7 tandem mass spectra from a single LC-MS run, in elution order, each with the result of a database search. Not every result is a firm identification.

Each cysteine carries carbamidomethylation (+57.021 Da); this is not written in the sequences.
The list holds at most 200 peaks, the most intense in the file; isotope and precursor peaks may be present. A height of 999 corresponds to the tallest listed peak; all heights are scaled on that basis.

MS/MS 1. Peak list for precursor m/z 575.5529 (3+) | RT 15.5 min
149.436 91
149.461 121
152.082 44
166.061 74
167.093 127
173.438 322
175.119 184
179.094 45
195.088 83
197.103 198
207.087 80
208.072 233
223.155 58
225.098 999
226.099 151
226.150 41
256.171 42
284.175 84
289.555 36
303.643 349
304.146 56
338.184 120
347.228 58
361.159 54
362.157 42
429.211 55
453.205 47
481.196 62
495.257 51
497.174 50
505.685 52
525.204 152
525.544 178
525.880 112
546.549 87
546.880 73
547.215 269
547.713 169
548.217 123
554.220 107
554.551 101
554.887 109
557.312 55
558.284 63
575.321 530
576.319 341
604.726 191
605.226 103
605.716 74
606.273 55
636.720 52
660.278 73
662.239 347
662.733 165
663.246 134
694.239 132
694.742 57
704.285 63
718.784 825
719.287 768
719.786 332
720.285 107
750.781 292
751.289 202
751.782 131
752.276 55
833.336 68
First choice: SHLDDM[Oxidation]CEDCRDR
Assignment confidence: 99%
Annotated peaks:
175.119: y(1)
606.273: y(4)
303.643: y(4)^2+
361.159: y(5)^2+
505.685: y(7)^2+
636.720: y(9)^2+
694.239: y(10)^2+
750.781: y(11)^2+
225.098: b(2)
338.184: b(3)
453.205: b(4)
704.285: y(5)-17
833.336: y(6)-17
497.174: y(7)-17^2+
604.726: y(9)-64^2+
662.239: y(10)-64^2+
718.784: y(11)-64^2+
207.087: b(2)-18
197.103: a(2)
554.220: precursor-64^3+
226.099: b(2) iso1
304.146: y(4)^2+ iso1
554.551: precursor-64^3+ iso1
554.887: precursor-64^3+ iso2
605.226: y(9)-64^2+ iso1
694.742: y(10)^2+ iso1
719.287: y(11)-64^2+ iso1
719.786: y(11)-64^2+ iso2
720.285: y(11)-64^2+ iso3
751.289: y(11)^2+ iso1

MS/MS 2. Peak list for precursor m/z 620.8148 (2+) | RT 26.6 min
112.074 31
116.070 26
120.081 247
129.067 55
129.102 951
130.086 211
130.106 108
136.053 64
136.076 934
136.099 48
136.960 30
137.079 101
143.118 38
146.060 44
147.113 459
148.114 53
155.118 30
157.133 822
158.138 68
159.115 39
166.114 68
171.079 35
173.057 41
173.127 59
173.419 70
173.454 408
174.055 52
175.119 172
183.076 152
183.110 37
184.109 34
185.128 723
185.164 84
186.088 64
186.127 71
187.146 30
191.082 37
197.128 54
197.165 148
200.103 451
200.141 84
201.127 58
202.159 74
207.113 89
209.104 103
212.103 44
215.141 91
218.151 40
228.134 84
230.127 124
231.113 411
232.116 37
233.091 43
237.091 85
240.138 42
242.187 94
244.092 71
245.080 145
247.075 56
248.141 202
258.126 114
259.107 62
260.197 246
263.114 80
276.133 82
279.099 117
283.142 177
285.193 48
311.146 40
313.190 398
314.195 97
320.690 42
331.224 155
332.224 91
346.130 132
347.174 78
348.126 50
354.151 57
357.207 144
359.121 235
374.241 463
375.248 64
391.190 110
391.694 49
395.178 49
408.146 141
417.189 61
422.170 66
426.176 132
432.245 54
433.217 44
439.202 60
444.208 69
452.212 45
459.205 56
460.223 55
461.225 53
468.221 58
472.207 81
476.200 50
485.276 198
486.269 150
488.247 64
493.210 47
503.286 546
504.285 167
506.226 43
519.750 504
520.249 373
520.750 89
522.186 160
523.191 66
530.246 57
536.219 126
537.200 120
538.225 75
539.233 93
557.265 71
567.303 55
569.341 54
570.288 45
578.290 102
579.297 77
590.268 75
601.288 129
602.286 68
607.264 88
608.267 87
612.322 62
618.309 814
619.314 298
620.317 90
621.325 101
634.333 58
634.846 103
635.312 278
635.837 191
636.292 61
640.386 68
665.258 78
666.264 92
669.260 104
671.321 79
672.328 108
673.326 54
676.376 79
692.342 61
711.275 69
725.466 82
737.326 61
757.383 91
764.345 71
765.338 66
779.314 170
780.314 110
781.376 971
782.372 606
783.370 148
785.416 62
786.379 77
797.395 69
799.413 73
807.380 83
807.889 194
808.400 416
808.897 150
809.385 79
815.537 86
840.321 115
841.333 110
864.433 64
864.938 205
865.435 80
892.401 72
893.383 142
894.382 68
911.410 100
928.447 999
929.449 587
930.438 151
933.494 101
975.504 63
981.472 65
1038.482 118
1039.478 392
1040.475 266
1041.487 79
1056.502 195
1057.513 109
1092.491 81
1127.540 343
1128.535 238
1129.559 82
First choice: IAQFYDENLK
Assignment confidence: 99%
Annotated peaks:
147.113: y(1)
260.197: y(2)
374.241: y(3)
503.286: y(4)
618.309: y(5)
781.376: y(6)
391.190: y(6)^2+
928.447: y(7)
1056.502: y(8)
1127.540: y(9)
185.128: b(2)
313.190: b(3)
129.102: y(1)-18
130.086: y(1)-17
242.187: y(2)-18
485.276: y(4)-18
601.288: y(5)-17
764.345: y(6)-17
911.410: y(7)-17
1038.482: y(8)-18
1039.478: y(8)-17
519.750: y(8)-18^2+
157.133: a(2)
285.193: a(3)
200.103: int. AQ
200.141: int. NL-28
228.134: int. NL
244.092: int. EN
248.141: int. QF-28
276.133: int. QF
279.099: int. YD
347.174: int. AQF
359.121: int. DEN
439.202: int. QFY
472.207: int. DENL
522.186: int. YDEN
120.081: imm(F)
136.076: imm(Y)
130.106: y(1)-18 iso1
137.079: imm(Y) iso1
148.114: y(1) iso1
158.138: a(2) iso1
314.195: b(3) iso1
375.248: y(3) iso1
391.694: y(6)^2+ iso1
504.285: y(4) iso1
520.249: y(8)-18^2+ iso1
520.750: y(8)-18^2+ iso2
523.191: int. YDEN iso1
602.286: y(5)-17 iso1
619.314: y(5) iso1
620.317: y(5) iso2
782.372: y(6) iso1
783.370: y(6) iso2
929.449: y(7) iso1
1040.475: y(8)-17 iso1
1041.487: y(8)-17 iso2
1057.513: y(8) iso1
1128.535: y(9) iso1

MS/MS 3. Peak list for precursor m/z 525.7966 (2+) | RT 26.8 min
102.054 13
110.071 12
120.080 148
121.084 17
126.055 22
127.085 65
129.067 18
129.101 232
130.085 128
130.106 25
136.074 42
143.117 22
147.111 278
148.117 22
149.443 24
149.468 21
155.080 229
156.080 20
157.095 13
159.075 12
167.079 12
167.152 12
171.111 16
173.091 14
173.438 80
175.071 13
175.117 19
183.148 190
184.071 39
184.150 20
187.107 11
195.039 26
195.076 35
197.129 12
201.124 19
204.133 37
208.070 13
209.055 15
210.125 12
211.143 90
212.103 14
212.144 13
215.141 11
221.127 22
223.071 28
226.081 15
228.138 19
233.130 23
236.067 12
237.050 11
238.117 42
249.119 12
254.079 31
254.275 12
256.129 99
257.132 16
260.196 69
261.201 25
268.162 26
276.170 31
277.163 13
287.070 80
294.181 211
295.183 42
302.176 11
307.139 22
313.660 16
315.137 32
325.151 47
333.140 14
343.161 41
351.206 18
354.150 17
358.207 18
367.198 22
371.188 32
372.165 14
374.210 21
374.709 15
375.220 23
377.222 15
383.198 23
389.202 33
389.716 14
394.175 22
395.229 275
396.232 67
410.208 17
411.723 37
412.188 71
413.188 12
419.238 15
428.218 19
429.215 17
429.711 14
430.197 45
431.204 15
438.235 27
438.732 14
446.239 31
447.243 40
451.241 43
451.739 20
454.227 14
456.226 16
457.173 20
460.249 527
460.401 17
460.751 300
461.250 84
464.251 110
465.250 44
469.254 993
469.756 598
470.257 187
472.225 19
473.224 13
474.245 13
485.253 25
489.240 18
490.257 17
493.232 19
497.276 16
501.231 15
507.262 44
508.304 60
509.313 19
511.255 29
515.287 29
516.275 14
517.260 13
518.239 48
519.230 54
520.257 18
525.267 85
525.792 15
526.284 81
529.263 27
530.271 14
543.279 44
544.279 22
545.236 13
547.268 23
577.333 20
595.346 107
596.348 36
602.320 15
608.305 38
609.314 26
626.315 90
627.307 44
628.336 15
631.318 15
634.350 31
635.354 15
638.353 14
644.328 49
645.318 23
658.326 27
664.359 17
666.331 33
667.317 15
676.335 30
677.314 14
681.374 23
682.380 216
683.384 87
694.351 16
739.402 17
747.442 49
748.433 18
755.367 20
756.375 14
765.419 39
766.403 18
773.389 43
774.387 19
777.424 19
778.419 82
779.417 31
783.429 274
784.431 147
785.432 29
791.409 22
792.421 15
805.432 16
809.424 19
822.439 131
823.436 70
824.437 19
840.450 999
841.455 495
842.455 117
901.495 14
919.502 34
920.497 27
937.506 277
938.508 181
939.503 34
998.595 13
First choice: LPGTSSITFK
Assignment confidence: 99%
Annotated peaks:
147.111: y(1)
294.181: y(2)
395.229: y(3)
508.304: y(4)
595.346: y(5)
682.380: y(6)
783.429: y(7)
840.450: y(8)
937.506: y(9)
469.254: y(9)^2+
211.143: b(2)
268.162: b(3)
543.279: b(6)
129.101: y(1)-18
130.085: y(1)-17
276.170: y(2)-18
377.222: y(3)-18
577.333: y(5)-18
664.359: y(6)-18
765.419: y(7)-18
766.403: y(7)-17
822.439: y(8)-18
411.723: y(8)-18^2+
919.502: y(9)-18
460.249: y(9)-18^2+
351.206: b(4)-18
438.235: b(5)-18
638.353: b(7)-18
739.402: b(8)-18
183.148: a(2)
515.287: a(6)
525.792: precursor^2+
127.085: int. PG-28
155.080: int. PG
159.075: int. GT
175.071: int. SS
197.129: int. IT-18
201.124: int. SI
215.141: int. IT
238.117: int. PGT-18
256.129: int. PGT
333.140: int. GTSS
343.161: int. PGTS
389.202: int. TSSI
430.197: int. PGTSS
120.080: imm(F)
121.084: imm(F) iso1
130.106: y(1)-18 iso1
148.117: y(1) iso1
184.150: a(2) iso1
212.144: b(2) iso1
257.132: int. PGT iso1
295.183: y(2) iso1
396.232: y(3) iso1
431.204: int. PGTSS iso1
460.751: y(9)-18^2+ iso1
461.250: y(9)-18^2+ iso2
469.756: y(9)^2+ iso1
470.257: y(9)^2+ iso2
544.279: b(6) iso1
596.348: y(5) iso1
683.384: y(6) iso1
784.431: y(7) iso1
785.432: y(7) iso2
823.436: y(8)-18 iso1
824.437: y(8)-18 iso2
841.455: y(8) iso1
842.455: y(8) iso2
938.508: y(9) iso1
939.503: y(9) iso2

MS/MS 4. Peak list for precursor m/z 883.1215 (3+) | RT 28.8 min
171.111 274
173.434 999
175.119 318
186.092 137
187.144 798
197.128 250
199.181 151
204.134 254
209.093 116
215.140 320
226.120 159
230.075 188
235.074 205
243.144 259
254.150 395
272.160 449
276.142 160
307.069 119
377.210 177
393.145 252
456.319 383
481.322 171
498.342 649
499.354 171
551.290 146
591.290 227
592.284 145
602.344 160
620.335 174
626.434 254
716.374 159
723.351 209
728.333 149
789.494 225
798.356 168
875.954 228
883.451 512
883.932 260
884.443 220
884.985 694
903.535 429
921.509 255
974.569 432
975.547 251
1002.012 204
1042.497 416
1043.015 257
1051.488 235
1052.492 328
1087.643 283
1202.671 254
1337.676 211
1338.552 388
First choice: TLNKYDGLYTM[Oxidation]EDLANYKPLIR
Assignment confidence: 90%
Annotated peaks:
175.119: y(1)
498.342: y(4)
626.434: y(5)
789.494: y(6)
903.535: y(7)
974.569: y(8)
1087.643: y(9)
1202.671: y(10)
215.140: b(2)
620.335: b(5)
481.322: y(4)-17
197.128: b(2)-18
1051.488: b(9)-17
187.144: a(2)

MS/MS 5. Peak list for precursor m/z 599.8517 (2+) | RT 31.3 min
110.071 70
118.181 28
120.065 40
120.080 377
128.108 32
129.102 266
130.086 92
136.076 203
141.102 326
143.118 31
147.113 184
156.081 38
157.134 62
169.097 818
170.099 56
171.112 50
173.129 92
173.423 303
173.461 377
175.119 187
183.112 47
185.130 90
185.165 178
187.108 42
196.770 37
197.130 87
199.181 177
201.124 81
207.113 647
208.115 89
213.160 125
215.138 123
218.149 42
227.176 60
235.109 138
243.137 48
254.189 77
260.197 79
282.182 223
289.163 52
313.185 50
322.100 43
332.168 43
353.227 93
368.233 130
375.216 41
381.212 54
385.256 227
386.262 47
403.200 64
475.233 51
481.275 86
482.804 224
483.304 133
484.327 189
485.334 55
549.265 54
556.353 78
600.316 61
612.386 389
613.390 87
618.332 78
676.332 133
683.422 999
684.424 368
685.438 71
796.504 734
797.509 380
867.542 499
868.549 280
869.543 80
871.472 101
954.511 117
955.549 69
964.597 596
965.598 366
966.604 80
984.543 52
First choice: SFPAIAQVPLR
Assignment confidence: 99%
Annotated peaks:
175.119: y(1)
385.256: y(3)
484.327: y(4)
612.386: y(5)
683.422: y(6)
796.504: y(7)
867.542: y(8)
964.597: y(9)
482.804: y(9)^2+
235.109: b(2)
403.200: b(4)
368.233: y(3)-17
207.113: a(2)
141.102: int. PA-28
157.134: int. AI-28
169.097: int. PA
185.130: int. AI
197.130: int. VP
282.182: int. PAI
120.080: imm(F)
170.099: int. PA iso1
208.115: a(2) iso1
386.262: y(3) iso1
483.304: y(9)^2+ iso1
485.334: y(4) iso1
613.390: y(5) iso1
684.424: y(6) iso1
797.509: y(7) iso1
868.549: y(8) iso1
965.598: y(9) iso1
966.604: y(9) iso2

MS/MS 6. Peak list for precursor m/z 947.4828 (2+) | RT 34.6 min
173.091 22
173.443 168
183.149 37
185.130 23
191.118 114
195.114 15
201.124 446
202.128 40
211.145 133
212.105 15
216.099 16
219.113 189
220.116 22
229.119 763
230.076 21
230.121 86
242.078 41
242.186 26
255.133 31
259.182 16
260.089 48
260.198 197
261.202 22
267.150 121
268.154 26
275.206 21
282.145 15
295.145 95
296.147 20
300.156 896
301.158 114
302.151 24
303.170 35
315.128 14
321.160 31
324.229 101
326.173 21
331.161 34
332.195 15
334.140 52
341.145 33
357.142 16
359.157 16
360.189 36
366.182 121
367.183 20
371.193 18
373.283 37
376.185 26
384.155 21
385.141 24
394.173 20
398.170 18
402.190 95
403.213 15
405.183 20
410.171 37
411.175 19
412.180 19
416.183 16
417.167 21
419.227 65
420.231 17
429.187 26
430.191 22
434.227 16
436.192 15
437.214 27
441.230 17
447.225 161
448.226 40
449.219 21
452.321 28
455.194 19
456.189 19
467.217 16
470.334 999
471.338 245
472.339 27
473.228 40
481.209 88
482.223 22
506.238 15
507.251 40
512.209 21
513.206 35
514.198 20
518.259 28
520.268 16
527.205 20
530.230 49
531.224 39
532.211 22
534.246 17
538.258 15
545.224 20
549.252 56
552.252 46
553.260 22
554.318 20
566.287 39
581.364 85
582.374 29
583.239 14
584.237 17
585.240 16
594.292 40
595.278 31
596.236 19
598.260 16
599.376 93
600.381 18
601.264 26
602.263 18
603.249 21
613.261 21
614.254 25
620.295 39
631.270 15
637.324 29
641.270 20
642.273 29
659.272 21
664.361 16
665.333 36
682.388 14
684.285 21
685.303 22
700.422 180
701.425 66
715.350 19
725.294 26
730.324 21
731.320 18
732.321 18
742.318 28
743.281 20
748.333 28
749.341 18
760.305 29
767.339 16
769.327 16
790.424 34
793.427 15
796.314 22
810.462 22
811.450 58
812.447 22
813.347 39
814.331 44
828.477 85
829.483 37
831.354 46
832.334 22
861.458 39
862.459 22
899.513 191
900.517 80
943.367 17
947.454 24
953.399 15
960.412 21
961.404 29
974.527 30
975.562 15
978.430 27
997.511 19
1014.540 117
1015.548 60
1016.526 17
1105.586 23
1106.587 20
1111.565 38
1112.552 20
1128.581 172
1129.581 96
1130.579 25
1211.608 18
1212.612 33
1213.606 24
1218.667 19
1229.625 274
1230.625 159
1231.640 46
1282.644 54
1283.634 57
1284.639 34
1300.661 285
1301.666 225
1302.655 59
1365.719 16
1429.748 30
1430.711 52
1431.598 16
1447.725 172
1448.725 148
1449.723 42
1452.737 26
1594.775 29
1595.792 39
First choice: DIAFFATNDAQTEPLLK
Assignment confidence: 85%
Also possible: DIAFFATNDAQTEPLIK (prob. 15%)
These differ only by I and L, which have the same mass.
Annotated peaks (first sequence):
260.198: y(2)
373.283: y(3)
470.334: y(4)
599.376: y(5)
700.422: y(6)
828.477: y(7)
899.513: y(8)
1014.540: y(9)
1128.581: y(10)
1229.625: y(11)
1300.661: y(12)
1447.725: y(13)
229.119: b(2)
300.156: b(3)
447.225: b(4)
594.292: b(5)
665.333: b(6)
242.186: y(2)-18
452.321: y(4)-18
581.364: y(5)-18
810.462: y(7)-18
811.450: y(7)-17
997.511: y(9)-17
1111.565: y(10)-17
1211.608: y(11)-18
1212.612: y(11)-17
1282.644: y(12)-18
1283.634: y(12)-17
1429.748: y(13)-18
1430.711: y(13)-17
282.145: b(3)-18
978.430: b(9)-17
201.124: a(2)
419.227: a(4)
173.091: int. AT
183.149: int. PL-28
185.130: int. IA
191.118: int. AF-28
211.145: int. PL
216.099: int. TN
219.113: int. AF
230.076: int. ND
267.150: int. FF-28
295.145: int. FF
315.128: int. DAQ
324.229: int. PLL
332.195: int. IAF
341.145: int. QTE-18
359.157: int. QTE
366.182: int. AFF
430.191: int. AQTE
202.128: a(2) iso1
220.116: int. AF iso1
230.121: b(2) iso1
261.202: y(2) iso1
268.154: int. FF-28 iso1
296.147: int. FF iso1
301.158: b(3) iso1
367.183: int. AFF iso1
420.231: a(4) iso1
448.226: b(4) iso1
471.338: y(4) iso1
472.339: y(4) iso2
600.381: y(5) iso1
701.425: y(6) iso1
812.447: y(7)-17 iso1
829.483: y(7) iso1
900.517: y(8) iso1
1015.548: y(9) iso1
1129.581: y(10) iso1
1130.579: y(10) iso2
1213.606: y(11)-17 iso1
1230.625: y(11) iso1
1284.639: y(12)-17 iso1
1301.666: y(12) iso1
1448.725: y(13) iso1
1449.723: y(13) iso2

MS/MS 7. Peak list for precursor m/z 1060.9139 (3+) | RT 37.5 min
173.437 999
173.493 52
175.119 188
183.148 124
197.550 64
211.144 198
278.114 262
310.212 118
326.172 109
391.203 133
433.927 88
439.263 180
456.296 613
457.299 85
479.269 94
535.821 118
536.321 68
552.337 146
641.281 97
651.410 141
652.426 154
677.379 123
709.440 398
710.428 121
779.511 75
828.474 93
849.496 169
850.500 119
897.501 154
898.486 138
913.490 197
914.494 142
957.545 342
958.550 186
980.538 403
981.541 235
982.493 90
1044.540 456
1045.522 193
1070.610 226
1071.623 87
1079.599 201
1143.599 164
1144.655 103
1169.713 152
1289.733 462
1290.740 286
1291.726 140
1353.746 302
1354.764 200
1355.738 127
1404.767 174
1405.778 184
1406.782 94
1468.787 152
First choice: YNLKPLVEIVATGTGGVDPLVM[Oxidation]GMGPVPAIR
Assignment confidence: 60%
Also possible: YNLKPLVEIVATGTGGVDPLVMGM[Oxidation]GPVPAIR (prob. 30%)
The site of the modification is ambiguous.
Annotated peaks (first sequence):
175.119: y(1)
456.296: y(4)
652.426: y(6)
709.440: y(7)
897.501: y(9)
1044.540: y(10)
1143.599: y(11)
1353.746: y(13)
677.379: y(13)^2+
1468.787: y(14)
278.114: b(2)
391.203: b(3)
957.545: b(8)
479.269: b(8)^2+
1070.610: b(9)
535.821: b(9)^2+
1169.713: b(10)
439.263: y(4)-17
980.538: y(10)-64
1404.767: y(14)-64
211.144: int. PL
310.212: int. PLV
326.172: int. DPL
651.410: int. PLVEIV
457.299: y(4) iso1
536.321: b(9)^2+ iso1
958.550: b(8) iso1
981.541: y(10)-64 iso1
1405.778: y(14)-64 iso1
1406.782: y(14)-64 iso2

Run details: Derived from Fusobacterium nucleatum subsp. nucleatum ATCC 23726. The sample: strain: ATCC 23726. enzyme=trypsin. Fragmentation was carried out by HCD, with Orbitrap Fusion as the instrument.